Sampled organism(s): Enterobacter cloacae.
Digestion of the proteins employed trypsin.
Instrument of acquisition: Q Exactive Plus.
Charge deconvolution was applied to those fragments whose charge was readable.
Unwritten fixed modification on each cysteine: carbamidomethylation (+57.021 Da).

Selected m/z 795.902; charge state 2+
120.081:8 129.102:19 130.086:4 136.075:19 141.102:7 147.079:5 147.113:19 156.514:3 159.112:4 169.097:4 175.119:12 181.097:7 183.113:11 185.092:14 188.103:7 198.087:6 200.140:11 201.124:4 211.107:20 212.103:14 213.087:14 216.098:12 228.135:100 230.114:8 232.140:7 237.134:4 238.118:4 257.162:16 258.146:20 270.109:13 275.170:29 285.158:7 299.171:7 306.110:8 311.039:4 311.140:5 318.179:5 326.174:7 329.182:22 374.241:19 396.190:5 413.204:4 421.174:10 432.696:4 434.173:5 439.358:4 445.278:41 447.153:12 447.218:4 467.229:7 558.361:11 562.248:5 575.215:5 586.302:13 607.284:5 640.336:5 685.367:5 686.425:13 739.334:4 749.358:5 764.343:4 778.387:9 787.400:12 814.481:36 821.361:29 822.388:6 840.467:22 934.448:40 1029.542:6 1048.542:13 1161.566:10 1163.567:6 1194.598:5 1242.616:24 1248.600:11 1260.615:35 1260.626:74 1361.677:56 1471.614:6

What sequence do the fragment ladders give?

With a charge of 2+, the precursor at m/z 795.902 amounts to 1589.789 Da as a neutral molecule.

y ladder from the C-terminus, baseline water + proton = 19.018:
y1 147.113: +128.095 = K
y3 318.179: +171.066 = a mass that would fit G + N
y4 447.218: +129.039 = E
y5 562.248: +115.030 = D
y7 764.343: +202.095 = a mass that would fit A + M, or T + T
y8 821.361: +57.018 = G
y9 934.448: +113.087 = L/I
y11 1161.566: +227.118 = a mass that would fit L/I + N, or Q + V
y12 1248.600: +87.034 = S
y13 1361.677: +113.077 = L/I
The whole peptide (MH+) lies 229.12 above the last y ion, matching a mass that would fit Q + T

b series, read from the N-terminus, starting from a proton (1.007):
b2 230.114: +229.107 = a mass that would fit Q + T
b? 1029.542: +799.428 = an unresolved gap

Partial sequence: [229.107 Da]LS[227.118 Da]LG[202.095 Da]DE[171.066 Da]K. Mass does not tell L from I, so L stands for either.

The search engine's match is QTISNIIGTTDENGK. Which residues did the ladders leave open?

QT weighs 229.106, for the gap of 229.107.
NI weighs 227.127, for the gap of 227.118.
TT weighs 202.095, for the gap of 202.095.
NG weighs 171.064, for the gap of 171.066.
Its calculated mass is 1589.790 Da, and the precursor gives 1589.789.

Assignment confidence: 99%
Peaks accounted for:
* 129.102 = y1-H2O
* 130.086 = y1-NH3
* 147.113 = y1
* 212.103 = b2-H2O
* 213.087 = b2-NH3
* 230.114 = b2
* 318.179 = y3
* 326.174 = b3-NH3
* 413.204 = b4-NH3
* 447.218 = y4
* 562.248 = y5
* 640.336 = b6-NH3
* 764.343 = y7
* 787.400 = precursor-NH3 2+
* 821.361 = y8
* 934.448 = y9
* 1029.542 = b10
* 1161.566 = y11
* 1248.600 = y12
* 1361.677 = y13